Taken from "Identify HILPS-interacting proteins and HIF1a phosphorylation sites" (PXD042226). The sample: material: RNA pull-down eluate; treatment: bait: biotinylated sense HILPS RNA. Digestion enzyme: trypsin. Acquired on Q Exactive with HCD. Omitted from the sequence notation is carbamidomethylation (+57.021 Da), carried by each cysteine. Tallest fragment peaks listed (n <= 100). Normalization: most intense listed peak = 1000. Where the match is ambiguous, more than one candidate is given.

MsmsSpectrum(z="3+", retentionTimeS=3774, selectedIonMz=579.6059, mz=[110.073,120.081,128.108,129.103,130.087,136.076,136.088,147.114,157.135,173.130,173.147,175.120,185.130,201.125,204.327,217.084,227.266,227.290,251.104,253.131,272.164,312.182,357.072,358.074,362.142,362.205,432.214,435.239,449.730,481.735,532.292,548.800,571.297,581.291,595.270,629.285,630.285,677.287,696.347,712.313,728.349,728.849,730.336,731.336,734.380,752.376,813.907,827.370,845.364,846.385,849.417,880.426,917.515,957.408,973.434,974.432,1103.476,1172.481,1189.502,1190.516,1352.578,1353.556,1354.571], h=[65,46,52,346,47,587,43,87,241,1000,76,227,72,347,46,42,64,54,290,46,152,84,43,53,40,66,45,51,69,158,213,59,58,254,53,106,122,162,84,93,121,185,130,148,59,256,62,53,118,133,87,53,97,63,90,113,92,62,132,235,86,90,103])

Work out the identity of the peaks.
110.073 -> immonium H | 136.076 -> immonium Y | 173.130 -> a2 | 175.120 -> y1 | 201.125 -> b2 | 272.164 -> b3 | 312.182 -> y2 | 629.285 -> y5 | 712.313 -> y6-H2O | 730.336 -> y6 | 827.370 -> y7-H2O | 845.364 -> y7 | 973.434 -> y8 | 1172.481 -> y10-NH3 | 1189.502 -> y10 | 1352.578 -> y11

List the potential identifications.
{"TVAIYSEQDTGQ(+0.98)MHR": "95%"}

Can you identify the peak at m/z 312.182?
Peak m/z 312.182 -> y2: the last 2 residues (HR), charge 1+.

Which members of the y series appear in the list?
y1, y2, y5, y6, y7, y8, y10 and y11.